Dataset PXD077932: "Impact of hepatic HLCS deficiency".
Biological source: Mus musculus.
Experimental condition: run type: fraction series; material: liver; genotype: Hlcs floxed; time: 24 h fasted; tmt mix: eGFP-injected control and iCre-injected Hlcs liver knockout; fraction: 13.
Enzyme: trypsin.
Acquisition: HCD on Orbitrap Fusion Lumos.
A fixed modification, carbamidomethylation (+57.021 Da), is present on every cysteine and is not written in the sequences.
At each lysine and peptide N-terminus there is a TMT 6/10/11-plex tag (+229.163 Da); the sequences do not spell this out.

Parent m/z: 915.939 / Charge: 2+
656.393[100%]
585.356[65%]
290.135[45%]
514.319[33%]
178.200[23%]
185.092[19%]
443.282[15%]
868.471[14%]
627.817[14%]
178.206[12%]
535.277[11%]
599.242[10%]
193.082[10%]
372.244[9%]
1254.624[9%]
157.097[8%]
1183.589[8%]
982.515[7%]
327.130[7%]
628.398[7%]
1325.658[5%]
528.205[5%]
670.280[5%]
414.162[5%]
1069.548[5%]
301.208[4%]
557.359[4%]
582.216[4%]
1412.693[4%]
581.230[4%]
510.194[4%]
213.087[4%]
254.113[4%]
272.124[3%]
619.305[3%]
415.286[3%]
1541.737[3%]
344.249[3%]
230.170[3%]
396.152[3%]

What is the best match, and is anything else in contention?
AAAAAAPDNSNAASEPSS [secure]

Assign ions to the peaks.
y2+ 193.082
y3+ 290.135
b1+ 301.208
b2+ 372.244
b3+ 443.282
b4+ 514.319
b5+ 585.356
b6+ 656.393
b8+ 868.471
b9+ 982.515
b10+ 1069.548
b11+ 1183.589
b12+ 1254.624
b13+ 1325.658
b14+ 1412.693
b15+ 1541.737
y3-H2O+ 272.124
a2+ 344.249
a3+ 415.286
a5+ 557.359
a6+ 628.398
internal PS-CO 157.097
internal PS 185.092
internal PD 213.087
internal PDN 327.130
internal PDNS 414.162
internal PDNSN 528.205
internal PDNSNA 599.242
intact tag 230.170